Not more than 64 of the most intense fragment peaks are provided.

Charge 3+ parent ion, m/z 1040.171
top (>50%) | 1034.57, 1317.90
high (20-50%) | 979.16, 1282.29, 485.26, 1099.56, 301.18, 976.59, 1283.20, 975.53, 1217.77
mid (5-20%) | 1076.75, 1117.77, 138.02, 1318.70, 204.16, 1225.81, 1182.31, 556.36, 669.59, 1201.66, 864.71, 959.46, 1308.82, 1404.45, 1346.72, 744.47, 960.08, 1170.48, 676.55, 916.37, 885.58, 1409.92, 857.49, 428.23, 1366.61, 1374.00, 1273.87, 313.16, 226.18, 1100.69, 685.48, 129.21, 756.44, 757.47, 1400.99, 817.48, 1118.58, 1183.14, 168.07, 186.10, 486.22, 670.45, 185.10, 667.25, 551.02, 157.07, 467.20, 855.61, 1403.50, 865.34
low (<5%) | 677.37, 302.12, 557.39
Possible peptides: {"SPKDKEAEADLSFQSFHSTQTDLAPSPGK": "99%"}
Modified residues: none
Elemental formula: C135H208N36O49
Monoisotopic mass: 3117.4891 Da
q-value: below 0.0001
Species: Mus musculus
Neutral mass: 3117.491 Da
Annotation: 129.21 (y1-H2O); 168.07 (b2-NH3); 185.10 (b2); 186.10 (y2-H2O); 204.16 (y2); 301.18 (y3); 313.16 (b3); 428.23 (b4); 485.26 (y5); 486.22 (y5 M+1); 556.36 (y6 or b5); 669.59 (y7); 670.45 (y7 M+1); 685.48 (b6); 756.44 (b7); 817.48 (b15++); 857.49 (a8); 885.58 (y9); 979.16 (y27+++); 1034.57 (parent-H2O+++); 1117.77 (y21++ or b20++); 1182.31 (y22++); 1201.66 (y12); 1217.77 (y23++); 1225.81 (b22++); 1282.29 (y24++ or b23++); 1308.82 (b24-H2O++); 1317.90 (b24++); 1366.61 (b25++); 1409.92 (b26++)

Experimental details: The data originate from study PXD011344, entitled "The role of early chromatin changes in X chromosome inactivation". Sample species: Mus musculus. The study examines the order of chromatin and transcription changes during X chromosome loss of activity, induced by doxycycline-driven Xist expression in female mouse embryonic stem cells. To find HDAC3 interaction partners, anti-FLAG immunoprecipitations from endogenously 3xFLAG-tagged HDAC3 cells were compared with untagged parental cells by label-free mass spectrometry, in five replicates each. enzyme=trypsin. Data were collected with HCD fragmentation on Orbitrap Fusion. MS2 resolution: low (0.5 m/z tolerance).